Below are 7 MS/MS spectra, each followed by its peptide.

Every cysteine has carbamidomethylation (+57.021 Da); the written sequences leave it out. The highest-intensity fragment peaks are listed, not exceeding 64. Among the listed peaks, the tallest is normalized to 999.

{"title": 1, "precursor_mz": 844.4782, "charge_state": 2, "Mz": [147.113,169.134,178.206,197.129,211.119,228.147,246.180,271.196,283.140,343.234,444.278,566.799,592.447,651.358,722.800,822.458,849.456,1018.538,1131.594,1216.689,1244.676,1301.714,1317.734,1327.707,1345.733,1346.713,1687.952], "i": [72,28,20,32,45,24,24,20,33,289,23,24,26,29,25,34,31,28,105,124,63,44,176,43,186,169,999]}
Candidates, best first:
1) ARPPTQPTPANITPVK, probability 99%
Fragment matches: 147.113 y1, 246.180 y2, 343.234 y3, 444.278 y4, 228.147 b2, 651.358 b6, 849.456 b8, 1131.594 b11, 1244.676 b12, 1345.733 b13, 1346.713 y13-NH3, 211.119 b2-NH3, 1327.707 b13-H2O, 1216.689 a12, 1317.734 a13, 1687.952 prec, 169.134 internal-PV-CO, 197.129 internal-PV, 283.140 internal-PAN

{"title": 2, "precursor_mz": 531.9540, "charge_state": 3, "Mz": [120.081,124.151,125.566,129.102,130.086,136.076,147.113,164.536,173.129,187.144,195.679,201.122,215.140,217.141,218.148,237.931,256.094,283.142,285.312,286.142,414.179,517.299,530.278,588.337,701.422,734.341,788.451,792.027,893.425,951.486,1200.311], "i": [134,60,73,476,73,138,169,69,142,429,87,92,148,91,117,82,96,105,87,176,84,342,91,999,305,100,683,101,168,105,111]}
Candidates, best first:
1) SKYQEGLSLAADIAK, probability 90%
Fragment matches: 147.113 y1, 218.148 y2, 517.299 y5, 588.337 y6, 701.422 y7, 788.451 y8, 129.102 y1-H2O, 130.086 y1-NH3, 201.122 y2-NH3, 530.278 b10-H2O²⁺, 136.076 imm. Y

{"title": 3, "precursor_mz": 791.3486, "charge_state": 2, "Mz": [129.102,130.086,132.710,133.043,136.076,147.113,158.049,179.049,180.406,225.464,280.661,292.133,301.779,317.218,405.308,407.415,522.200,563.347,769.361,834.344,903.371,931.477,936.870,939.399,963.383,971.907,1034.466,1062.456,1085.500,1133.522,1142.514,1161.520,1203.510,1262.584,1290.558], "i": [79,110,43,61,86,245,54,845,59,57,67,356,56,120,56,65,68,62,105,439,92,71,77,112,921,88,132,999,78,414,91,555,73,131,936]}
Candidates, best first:
1) RTEMNSDEVVELC, probability 99%
Fragment matches: 179.049 y1, 292.133 y2, 834.344 b7, 963.383 b8, 1062.456 b9, 1161.520 b10, 1290.558 b11, 1133.522 a10, 133.043 imm. C(cam)

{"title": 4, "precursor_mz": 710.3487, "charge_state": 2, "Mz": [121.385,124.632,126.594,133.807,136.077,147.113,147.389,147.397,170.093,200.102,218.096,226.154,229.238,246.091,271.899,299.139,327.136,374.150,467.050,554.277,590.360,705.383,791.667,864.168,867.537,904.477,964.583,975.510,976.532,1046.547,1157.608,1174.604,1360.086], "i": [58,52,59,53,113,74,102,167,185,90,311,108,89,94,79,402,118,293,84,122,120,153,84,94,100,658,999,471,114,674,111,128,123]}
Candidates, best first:
1) NMQAAAQDVGSSIK, probability 99%
Fragment matches: 147.113 y1, 590.360 y6, 705.383 y7, 904.477 y9, 975.510 y10, 1046.547 y11, 1174.604 y12, 246.091 b2, 374.150 b3, 218.096 a2, 200.102 internal-QA

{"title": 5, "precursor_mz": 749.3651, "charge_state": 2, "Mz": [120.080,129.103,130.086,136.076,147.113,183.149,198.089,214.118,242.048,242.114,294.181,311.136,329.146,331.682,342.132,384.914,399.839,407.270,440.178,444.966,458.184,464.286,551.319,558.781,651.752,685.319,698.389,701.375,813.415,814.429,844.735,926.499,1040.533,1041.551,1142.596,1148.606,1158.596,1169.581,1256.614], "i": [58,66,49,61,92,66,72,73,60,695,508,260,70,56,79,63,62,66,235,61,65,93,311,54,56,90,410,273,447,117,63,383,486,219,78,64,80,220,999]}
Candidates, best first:
1) [+42.0106]-AQSENLDFSGLFK, probability 99%
Fragment matches: 147.113 y1, 294.181 y2, 407.270 y3, 464.286 y4, 551.319 y5, 698.389 y6, 813.415 y7, 926.499 y8, 1040.533 y9, 1169.581 y10, 1256.614 y11, 242.114 b2, 329.146 b3, 458.184 b4, 685.319 b6, 129.103 y1-H2O, 130.086 y1-NH3, 311.136 b3-H2O, 440.178 b4-H2O, 214.118 a2, 120.080 imm. F

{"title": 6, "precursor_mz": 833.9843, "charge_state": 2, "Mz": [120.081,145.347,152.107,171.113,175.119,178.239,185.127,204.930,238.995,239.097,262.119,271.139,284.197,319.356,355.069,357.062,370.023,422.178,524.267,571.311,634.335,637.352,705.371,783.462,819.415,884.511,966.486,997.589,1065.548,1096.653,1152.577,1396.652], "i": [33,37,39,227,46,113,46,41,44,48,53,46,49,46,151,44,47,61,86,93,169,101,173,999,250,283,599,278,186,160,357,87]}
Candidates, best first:
1) VALESAVLTPPDTIIK, probability 90%
Fragment matches: 997.589 y9, 1096.653 y10, 171.113 b2, 284.197 b3, 571.311 b6, 783.462 b8, 884.511 b9, 185.127 internal-AL, 524.267 internal-PPDTI, 637.352 internal-PPDTII

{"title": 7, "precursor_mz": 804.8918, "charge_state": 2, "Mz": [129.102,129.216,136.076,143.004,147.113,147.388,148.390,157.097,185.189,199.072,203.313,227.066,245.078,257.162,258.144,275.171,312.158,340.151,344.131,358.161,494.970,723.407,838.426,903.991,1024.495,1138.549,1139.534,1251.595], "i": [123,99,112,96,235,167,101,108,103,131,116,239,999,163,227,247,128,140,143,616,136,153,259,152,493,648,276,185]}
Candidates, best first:
1) EDLLNGEDFTTVQK, probability 99%
Fragment matches: 147.113 y1, 275.171 y2, 723.407 y6, 838.426 y7, 1024.495 y9, 1138.549 y10, 245.078 b2, 358.161 b3, 129.102 y1-H2O, 257.162 y2-H2O, 258.144 y2-NH3, 227.066 b2-H2O, 340.151 b3-H2O

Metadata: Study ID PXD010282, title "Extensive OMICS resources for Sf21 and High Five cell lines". Species in the dataset: Spodoptera frugiperda and Trichoplusia ni. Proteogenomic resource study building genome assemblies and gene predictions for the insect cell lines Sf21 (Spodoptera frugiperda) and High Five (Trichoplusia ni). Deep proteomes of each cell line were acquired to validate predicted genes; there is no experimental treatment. The proteins underwent trypsin digestion. Processing: isotope clusters collapsed and converted to charge 1; other peaks left as measured.